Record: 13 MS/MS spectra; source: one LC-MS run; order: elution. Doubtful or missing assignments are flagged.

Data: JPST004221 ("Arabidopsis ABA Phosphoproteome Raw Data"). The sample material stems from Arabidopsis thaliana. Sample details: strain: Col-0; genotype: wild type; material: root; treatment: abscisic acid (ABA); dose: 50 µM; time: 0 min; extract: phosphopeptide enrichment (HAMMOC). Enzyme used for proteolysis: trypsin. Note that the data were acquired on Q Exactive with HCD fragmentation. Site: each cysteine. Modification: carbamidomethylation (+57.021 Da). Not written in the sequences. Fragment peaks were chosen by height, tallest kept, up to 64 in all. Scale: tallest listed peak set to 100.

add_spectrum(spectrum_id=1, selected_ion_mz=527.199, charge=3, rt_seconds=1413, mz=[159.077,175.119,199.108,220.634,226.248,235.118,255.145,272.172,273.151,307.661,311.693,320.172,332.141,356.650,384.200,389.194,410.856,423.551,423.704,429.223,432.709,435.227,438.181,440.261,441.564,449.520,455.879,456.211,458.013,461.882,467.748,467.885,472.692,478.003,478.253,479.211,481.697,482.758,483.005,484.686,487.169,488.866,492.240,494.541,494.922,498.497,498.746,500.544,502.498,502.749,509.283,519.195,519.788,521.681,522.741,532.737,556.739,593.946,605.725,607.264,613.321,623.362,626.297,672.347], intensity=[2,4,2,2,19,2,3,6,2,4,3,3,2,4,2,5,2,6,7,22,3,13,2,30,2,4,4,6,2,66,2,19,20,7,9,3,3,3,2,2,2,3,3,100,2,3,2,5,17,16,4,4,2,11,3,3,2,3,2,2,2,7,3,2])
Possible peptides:
* YRS[+79.9663]RS[+79.9663]YS[+79.9663]PAPR - near certain
Identified fragments: 175.12: y1; 220.63: y4^2; 255.15: y2-NH3; 272.17: y2; 273.15: b4-H3PO4^2; 320.17: b2; 356.65: b5-H3PO4^2; 389.19: b3-H3PO4; 438.18: b6-H3PO4^2; 440.26: y4; 487.17: b3; 494.54: precursor-H3PO4^3; 509.28: y5-H3PO4; 521.68: b7-H3PO4^2; 605.73: b9-H3PO4^2; 607.26: y5; 672.35: y6-H3PO4

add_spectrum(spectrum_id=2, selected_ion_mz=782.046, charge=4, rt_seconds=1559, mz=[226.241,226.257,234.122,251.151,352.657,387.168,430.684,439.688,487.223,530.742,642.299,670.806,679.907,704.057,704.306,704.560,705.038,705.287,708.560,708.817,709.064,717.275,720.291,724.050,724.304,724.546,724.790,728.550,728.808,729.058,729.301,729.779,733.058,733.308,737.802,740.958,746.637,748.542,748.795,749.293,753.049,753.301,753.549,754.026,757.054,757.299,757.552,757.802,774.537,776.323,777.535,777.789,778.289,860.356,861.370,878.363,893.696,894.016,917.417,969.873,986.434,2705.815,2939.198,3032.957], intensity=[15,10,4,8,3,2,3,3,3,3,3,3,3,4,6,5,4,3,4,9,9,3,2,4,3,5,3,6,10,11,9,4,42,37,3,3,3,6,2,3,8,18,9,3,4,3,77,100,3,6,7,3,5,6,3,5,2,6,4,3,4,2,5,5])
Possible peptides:
* IHGHGDSS[+79.9663]SLSDS[+79.9663]DDDKKS[+79.9663]TSSSSSSFK - toss-up
* IHGHGDSSSLS[+79.9663]DS[+79.9663]DDDKKS[+79.9663]TSSSSSSFK - long shot
* IHGHGDSSS[+79.9663]LSDS[+79.9663]DDDKKS[+79.9663]TSSSSSSFK - long shot
* IHGHGDSS[+79.9663]SLS[+79.9663]DSDDDKKS[+79.9663]TSSSSSSFK - long shot
These differ only in where the modification sits.
Identified fragments (best match): 251.15: b2; 352.66: b7^2; 387.17: b8-H3PO4^2; 430.68: b9-H3PO4^2; 487.22: b10-H3PO4^2; 530.74: b11-H3PO4^2; 642.30: y6; 670.81: y12^2; 704.31: b7; 757.55: precursor-H3PO4^4; 757.80: precursor-H3PO4^4 13C; 777.54: precursor-H2O^4; 777.79: precursor-NH3^4; 860.36: b9-H3PO4; 917.42: y9; 986.43: y10-H3PO4

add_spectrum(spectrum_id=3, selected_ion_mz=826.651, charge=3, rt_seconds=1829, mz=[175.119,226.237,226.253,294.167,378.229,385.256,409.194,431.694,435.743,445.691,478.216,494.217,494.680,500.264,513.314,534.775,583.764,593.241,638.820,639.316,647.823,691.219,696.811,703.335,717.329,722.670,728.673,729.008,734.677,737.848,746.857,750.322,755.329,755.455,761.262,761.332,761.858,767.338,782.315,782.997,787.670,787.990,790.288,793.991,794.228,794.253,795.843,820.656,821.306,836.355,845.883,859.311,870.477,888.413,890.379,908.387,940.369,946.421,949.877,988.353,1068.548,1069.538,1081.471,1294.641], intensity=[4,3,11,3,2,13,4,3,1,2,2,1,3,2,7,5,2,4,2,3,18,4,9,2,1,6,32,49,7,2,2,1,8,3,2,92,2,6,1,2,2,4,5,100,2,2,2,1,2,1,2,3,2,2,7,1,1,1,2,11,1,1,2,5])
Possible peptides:
* RHDS[+79.9663]DVS[+79.9663]EPES[+79.9663]EDNKQPLR - near certain
Identified fragments: 175.12: y1; 294.17: b2; 378.23: y6^2; 385.26: y3; 409.19: b3; 435.74: y7^2; 478.22: b4-H3PO4; 494.68: b8-H3PO4^2; 500.26: y8^2; 513.31: y4; 534.78: y9-H3PO4^2; 583.76: y9^2; 593.24: b5-H3PO4; 647.82: y11-H3PO4^2; 691.22: b5; 696.81: y11^2; 755.46: y6; 761.33: y12^2; 790.29: b6; 793.99: precursor-H3PO4^3; 795.84: y13-H3PO4^2; 859.31: b7-H3PO4; 870.48: y7; 988.35: b8-H3PO4; 1068.55: y9-H3PO4; 1294.64: y11-H3PO4

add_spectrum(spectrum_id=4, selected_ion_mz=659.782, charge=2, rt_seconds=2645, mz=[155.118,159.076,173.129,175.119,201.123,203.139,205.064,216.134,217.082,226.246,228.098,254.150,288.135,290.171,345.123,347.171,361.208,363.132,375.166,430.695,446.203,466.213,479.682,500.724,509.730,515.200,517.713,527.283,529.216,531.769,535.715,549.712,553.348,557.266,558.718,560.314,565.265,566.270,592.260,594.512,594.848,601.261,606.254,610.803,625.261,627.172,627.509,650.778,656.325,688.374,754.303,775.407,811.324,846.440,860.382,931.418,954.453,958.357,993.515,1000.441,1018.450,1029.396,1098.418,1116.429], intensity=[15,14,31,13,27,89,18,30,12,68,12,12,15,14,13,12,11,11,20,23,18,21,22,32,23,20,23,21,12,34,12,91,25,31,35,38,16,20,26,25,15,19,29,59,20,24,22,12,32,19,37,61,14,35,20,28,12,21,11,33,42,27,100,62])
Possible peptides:
* SKS[+79.9663]ELEGM[+15.9949]ASIA - near certain
Identified fragments: 159.08: internal-AS; 173.13: internal-SI-CO; 201.12: internal-SI; 203.14: y2; 205.06: internal-GM[+15.9949]; 216.13: b2; 290.17: y3; 361.21: y4; 363.13: internal-GM[+15.9949]AS; 430.70: b8-H3PO4^2; 466.21: b9-H3PO4^2; 479.68: b8^2; 509.73: b10-H3PO4^2; 515.20: b9^2; 527.28: b5-H3PO4; 549.71: b10-H2O^2; 558.72: b10^2; 565.27: y6; 566.27: b11-H3PO4^2; 606.25: b11-H2O^2; 625.26: b5; 650.78: precursor-H2O^2; 656.33: b6-H3PO4; 754.30: b6; 811.32: b7; 860.38: b8-H3PO4; 931.42: b9-H3PO4; 958.36: b8; 1018.45: b10-H3PO4; 1029.40: b9; 1098.42: b10-H2O; 1116.43: b10

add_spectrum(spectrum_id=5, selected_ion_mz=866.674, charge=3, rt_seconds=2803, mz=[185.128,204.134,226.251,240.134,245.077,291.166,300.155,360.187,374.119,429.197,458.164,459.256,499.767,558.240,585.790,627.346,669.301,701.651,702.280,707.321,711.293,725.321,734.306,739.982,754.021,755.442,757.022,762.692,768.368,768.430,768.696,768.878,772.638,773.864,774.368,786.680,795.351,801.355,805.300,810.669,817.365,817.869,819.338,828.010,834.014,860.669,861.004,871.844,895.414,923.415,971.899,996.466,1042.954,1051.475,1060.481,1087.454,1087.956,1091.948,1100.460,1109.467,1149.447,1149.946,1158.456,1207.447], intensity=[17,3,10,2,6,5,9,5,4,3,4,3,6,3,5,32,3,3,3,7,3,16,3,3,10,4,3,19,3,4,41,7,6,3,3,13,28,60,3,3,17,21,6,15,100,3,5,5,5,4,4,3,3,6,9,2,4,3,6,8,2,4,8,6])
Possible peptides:
* AIDEESLHTS[+79.9663]S[+79.9663]GDNEKPAVS[+79.9663]SGK - likely
* AIDEESLHT[+79.9663]SS[+79.9663]GDNEKPAVS[+79.9663]SGK - long shot
* AIDEESLHTS[+79.9663]S[+79.9663]GDNEKPAVSS[+79.9663]GK - long shot
These differ only in where the modification sits.
Identified fragments (best match): 185.13: b2; 204.13: y2; 245.08: internal-DE; 291.17: y3; 300.16: b3; 360.19: y4-H3PO4; 374.12: internal-DEE; 429.20: b4; 458.16: y4; 459.26: y5-H3PO4; 499.77: y10-H3PO4^2; 558.24: b5; 585.79: y12-H3PO4^2; 627.35: y7-H3PO4; 725.32: y7; 755.44: y8-H3PO4; 805.30: y21^3; 834.01: precursor-H3PO4^3; 860.67: precursor-H2O^3; 861.00: precursor-NH3^3; 871.84: y16-H3PO4^2; 895.41: b8; 971.90: y18-H3PO4^2; 996.47: b9; 1158.46: y21-H3PO4^2; 1207.45: y21^2

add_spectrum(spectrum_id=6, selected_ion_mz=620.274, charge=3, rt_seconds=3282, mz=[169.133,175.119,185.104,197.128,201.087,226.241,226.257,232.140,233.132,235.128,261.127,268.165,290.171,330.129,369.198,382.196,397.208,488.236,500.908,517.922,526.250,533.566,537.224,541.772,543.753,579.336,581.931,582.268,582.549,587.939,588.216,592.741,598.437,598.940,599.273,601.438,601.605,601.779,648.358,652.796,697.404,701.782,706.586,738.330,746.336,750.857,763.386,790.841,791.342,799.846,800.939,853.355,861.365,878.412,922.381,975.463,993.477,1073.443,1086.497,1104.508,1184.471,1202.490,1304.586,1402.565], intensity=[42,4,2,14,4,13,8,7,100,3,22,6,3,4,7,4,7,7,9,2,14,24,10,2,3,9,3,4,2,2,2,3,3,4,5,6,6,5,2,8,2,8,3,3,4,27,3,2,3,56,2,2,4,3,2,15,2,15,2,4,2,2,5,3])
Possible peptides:
* M[+15.9949]IPVAEEPDDS[+79.9663]PIHGR - near certain
Identified fragments: 175.12: y1; 185.10: y3^2; 197.13: b2-CH4SO; 201.09: internal-AE; 232.14: y2; 233.13: a2; 261.13: b2; 268.17: internal-PVA; 290.17: y5^2; 330.13: internal-AEE; 369.20: y3; 382.20: y7-H3PO4^2; 397.21: internal-PVAE; 488.24: y9-H3PO4^2; 526.25: internal-PVAEE; 533.57: y14^3; 537.22: y9^2; 579.34: y5; 592.74: y10-H2O^2; 598.94: precursor-CH4SO^3; 599.27: precursor-CH4SO^3 13C; 648.36: y6-H3PO4; 652.80: y12-H3PO4^2; 701.78: y12^2; 746.34: y6; 750.86: y14-H3PO4^2; 763.39: y7-H3PO4; 790.84: y14-H2O^2; 791.34: y14-H2O^2 13C; 799.85: y14^2; 861.37: y7; 878.41: y8-H3PO4; 975.46: y9-H3PO4; 1073.44: y9; 1104.51: y10-H3PO4; 1184.47: y10-H2O; 1202.49: y10; 1304.59: y12-H3PO4; 1402.57: y12

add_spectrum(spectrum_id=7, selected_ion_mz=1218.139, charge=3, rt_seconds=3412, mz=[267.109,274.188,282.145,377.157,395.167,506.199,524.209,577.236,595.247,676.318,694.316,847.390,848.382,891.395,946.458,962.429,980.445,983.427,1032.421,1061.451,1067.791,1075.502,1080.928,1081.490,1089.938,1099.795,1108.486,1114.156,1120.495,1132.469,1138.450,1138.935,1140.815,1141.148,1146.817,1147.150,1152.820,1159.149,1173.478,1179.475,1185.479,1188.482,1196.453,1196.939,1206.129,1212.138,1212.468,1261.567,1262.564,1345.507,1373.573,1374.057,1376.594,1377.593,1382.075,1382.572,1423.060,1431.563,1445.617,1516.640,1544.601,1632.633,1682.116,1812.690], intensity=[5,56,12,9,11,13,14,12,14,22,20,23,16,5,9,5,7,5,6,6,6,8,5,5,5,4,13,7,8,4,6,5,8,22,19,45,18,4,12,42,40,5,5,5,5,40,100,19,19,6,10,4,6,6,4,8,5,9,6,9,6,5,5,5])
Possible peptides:
* EQHEAVSQATT[+79.9663]TEHLS[+79.9663]EAS[+79.9663]DGEEVGNGETDVR - toss-up
* EQHEAVSQATTT[+79.9663]EHLS[+79.9663]EAS[+79.9663]DGEEVGNGETDVR - toss-up
* EQHEAVSQAT[+79.9663]TTEHLS[+79.9663]EAS[+79.9663]DGEEVGNGETDVR - long shot
These differ only in where the modification sits.
Identified fragments (best match): 267.11: internal-HE; 274.19: y2; 377.16: b3-H2O; 395.17: b3; 506.20: b4-H2O; 524.21: b4; 577.24: b5-H2O; 595.25: b5; 694.32: b6; 847.39: y8; 891.40: b8-H2O; 946.46: y9; 962.43: b9-H2O; 980.45: b9; 1075.50: y10; 1081.49: b10; 1185.48: precursor-H3PO4^3; 1212.14: precursor-H2O^3; 1212.47: precursor-NH3^3; 1261.57: y12; 1262.56: y12 13C; 1376.59: y13; 1377.59: y13 13C; 1445.62: y14-H3PO4; 1516.64: y15-H3PO4; 1812.69: y17-H3PO4

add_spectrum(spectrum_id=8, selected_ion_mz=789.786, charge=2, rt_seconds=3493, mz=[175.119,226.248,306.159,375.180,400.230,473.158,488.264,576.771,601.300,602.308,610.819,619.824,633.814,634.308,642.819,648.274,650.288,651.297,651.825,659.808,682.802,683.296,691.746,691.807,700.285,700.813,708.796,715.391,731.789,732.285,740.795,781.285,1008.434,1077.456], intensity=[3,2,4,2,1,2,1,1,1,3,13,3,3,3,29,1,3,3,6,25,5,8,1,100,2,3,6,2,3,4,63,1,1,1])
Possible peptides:
* T[+79.9663]M[+15.9949]RNS[+79.9663]LNIS[+79.9663]MR - near certain
Identified fragments: 175.12: y1; 306.16: y2; 375.18: y3-H3PO4; 473.16: y3; 488.26: y4-H3PO4; 576.77: y9-H3PO4^2; 602.31: y5-H3PO4; 650.29: y10-H3PO4^2; 700.29: y5; 715.39: y6-H3PO4; 740.80: precursor-H3PO4^2; 781.29: precursor-NH3^2; 1008.43: b8-H3PO4

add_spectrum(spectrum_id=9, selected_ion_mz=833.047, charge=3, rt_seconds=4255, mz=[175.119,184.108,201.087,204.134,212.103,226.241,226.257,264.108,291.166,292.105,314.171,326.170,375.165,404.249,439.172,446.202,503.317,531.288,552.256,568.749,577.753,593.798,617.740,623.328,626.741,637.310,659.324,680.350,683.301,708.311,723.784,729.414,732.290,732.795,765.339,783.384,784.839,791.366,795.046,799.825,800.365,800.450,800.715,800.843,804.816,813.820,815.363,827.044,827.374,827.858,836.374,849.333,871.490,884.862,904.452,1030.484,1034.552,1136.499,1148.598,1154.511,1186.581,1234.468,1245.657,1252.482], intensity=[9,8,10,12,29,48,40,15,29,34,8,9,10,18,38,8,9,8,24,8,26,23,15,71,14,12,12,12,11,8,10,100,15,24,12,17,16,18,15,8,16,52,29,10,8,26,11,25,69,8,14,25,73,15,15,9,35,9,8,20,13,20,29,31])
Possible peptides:
* S[+79.9663]KSSPENGQVESPGQIMEVEAGR isolated at M+1 - long shot
* SKSS[+79.9663]PENGQVESPGQIMEVEAGR isolated at M+1 - long shot
These differ only in where the modification sits.
Identified fragments (best match): 175.12: y1; 531.29: y5; 593.80: y11^2; 637.31: y12^2; 732.80: b14^2; 791.37: y7; 904.45: y8; 1186.58: y11

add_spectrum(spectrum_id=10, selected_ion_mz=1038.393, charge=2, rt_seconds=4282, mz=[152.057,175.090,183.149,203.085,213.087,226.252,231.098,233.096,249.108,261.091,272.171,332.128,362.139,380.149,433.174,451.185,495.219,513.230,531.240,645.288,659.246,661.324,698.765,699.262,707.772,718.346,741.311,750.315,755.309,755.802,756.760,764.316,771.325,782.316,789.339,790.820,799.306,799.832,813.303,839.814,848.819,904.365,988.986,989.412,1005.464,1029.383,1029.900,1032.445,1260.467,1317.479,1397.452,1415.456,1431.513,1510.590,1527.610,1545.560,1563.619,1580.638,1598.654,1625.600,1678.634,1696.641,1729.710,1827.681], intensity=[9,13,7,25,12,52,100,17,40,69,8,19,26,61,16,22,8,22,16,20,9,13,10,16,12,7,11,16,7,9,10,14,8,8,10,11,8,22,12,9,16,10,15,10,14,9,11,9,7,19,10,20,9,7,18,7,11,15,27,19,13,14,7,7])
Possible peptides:
* TEGGSVNGSN[+0.9840]GDS[+79.9663]DGPLAMET - very likely
Identified fragments: 175.09: internal-AM-CO; 203.09: internal-AM; 213.09: b2-H2O; 231.10: b2; 233.10: internal-ME-CO; 249.11: y2; 261.09: internal-ME; 332.13: internal-AME; 362.14: y3-H2O; 380.15: y3; 433.17: y4-H2O; 451.19: y4; 513.23: b6-H2O; 531.24: b6; 645.29: b7; 661.32: y6; 718.35: y7; 771.33: b9-H2O; 789.34: b9; 904.37: b10; 989.41: precursor-H3PO4^2; 1029.38: precursor-H2O^2; 1260.47: b14-H3PO4; 1317.48: b15-H3PO4; 1397.45: b15-H2O; 1415.46: b15; 1431.51: y14; 1527.61: b17-H3PO4; 1545.56: y15; 1598.65: b18-H3PO4; 1625.60: b17; 1678.63: b18-H2O; 1696.64: b18; 1729.71: b19-H3PO4; 1827.68: b19

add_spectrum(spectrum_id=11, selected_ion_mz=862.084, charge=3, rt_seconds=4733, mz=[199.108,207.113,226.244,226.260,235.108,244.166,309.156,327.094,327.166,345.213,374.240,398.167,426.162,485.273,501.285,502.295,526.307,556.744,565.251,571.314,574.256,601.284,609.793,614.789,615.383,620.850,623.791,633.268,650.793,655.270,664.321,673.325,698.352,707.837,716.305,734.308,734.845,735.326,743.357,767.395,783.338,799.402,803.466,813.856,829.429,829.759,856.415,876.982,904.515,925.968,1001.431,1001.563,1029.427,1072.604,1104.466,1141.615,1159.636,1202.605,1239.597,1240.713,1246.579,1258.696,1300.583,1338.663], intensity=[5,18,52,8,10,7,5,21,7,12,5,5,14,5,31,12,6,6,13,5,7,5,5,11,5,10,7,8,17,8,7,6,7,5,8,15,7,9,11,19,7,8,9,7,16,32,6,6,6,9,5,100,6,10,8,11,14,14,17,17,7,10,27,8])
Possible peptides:
* M[+15.9949]KDNQTPTQSVVS[+79.9663]APTSTLQNLK - toss-up
* M[+15.9949]KDNQTPTQS[+79.9663]VVSAPTSTLQNLK - long shot
* M[+15.9949]KDNQTPT[+79.9663]QSVVSAPTSTLQNLK - long shot
These differ only in where the modification sits.
Identified fragments (best match): 199.11: internal-TP; 327.17: b3-CH4SO; 374.24: y3; 485.27: y4-NH3; 501.29: y9^2; 502.30: y4; 565.25: b10-H2O^2; 571.31: y11-H3PO4^2; 574.26: b10^2; 614.79: b11-H2O^2; 615.38: y5; 620.85: y12-H3PO4^2; 623.79: b11^2; 633.27: b5; 664.32: b12-H2O^2; 673.33: b12^2; 707.84: b13-H3PO4^2; 716.31: b6-H2O; 734.31: b6; 743.36: b14-H3PO4^2; 783.34: b14-H2O^2; 803.47: y7; 829.43: precursor-H3PO4^3; 829.76: precursor-H3PO4^3 13C; 856.42: precursor-NH3^3; 876.98: y17-H3PO4^2; 904.52: y8; 925.97: y17^2; 1001.56: y9; 1072.60: y10; 1141.62: y11-H3PO4; 1239.60: y11; 1246.58: b11; 1338.66: y12

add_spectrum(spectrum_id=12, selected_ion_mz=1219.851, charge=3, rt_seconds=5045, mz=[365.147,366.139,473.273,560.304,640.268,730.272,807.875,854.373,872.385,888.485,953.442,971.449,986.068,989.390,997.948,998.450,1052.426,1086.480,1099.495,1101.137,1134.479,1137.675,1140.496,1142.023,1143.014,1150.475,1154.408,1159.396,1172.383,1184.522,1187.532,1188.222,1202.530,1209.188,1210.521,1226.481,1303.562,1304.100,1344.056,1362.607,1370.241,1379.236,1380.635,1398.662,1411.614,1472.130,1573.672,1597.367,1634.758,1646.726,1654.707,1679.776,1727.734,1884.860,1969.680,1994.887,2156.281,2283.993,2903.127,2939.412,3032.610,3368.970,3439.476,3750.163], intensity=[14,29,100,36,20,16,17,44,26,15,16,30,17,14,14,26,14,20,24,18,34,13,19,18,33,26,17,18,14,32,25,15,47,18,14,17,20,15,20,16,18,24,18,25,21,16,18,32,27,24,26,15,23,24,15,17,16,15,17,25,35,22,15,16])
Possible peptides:
* MEQSPEAVVYASS[+79.9663]PSESYGTEENSETNLSPQTK isolated at M+1 - long shot
* MEQSPEAVVYAS[+79.9663]SPSESYGTEENSETNLSPQTK isolated at M+1 - long shot
* MEQS[+79.9663]PEAVVYASSPSESYGTEENSETNLSPQTK isolated at M+1 - long shot
* MEQSPEAVVY[+79.9663]ASSPSESYGTEENSETNLSPQTK isolated at M+1 - long shot
These differ only in where the modification sits.
Identified fragments (best match): 473.27: y4; 560.30: y5; 854.37: b8-H2O; 872.39: b8; 888.49: y8; 953.44: b9-H2O; 971.45: b9; 998.45: y18-H2O^2; 1099.50: y20^2; 1187.53: b11-H2O; 1634.76: y15; 1884.86: y17

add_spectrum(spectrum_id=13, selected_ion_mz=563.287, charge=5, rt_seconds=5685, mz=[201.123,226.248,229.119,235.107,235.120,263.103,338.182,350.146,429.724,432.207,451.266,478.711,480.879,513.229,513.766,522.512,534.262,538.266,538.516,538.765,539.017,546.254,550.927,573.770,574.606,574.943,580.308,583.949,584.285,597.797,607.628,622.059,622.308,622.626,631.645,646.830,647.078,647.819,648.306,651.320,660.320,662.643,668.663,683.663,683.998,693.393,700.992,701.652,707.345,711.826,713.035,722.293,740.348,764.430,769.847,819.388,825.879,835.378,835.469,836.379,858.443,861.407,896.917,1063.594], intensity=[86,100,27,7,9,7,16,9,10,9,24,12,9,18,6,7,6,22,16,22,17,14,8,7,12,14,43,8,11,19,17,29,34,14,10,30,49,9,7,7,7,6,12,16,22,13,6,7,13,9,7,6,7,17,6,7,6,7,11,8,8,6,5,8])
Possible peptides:
* DIVPHDPN[+0.9840]GQARPDHVDLAALEIYR - likely
Identified fragments: 201.12: a2; 229.12: b2; 338.18: y2; 350.15: internal-PHD; 451.27: y3; 550.93: b15^3; 580.31: y4; 583.95: b16^3; 584.29: b16^3 13C; 651.32: b12^2; 683.66: b19^3; 684.00: b19^3 13C; 693.39: y5; 707.35: b20^3; 764.43: y6; 825.88: b15^2; 835.47: y7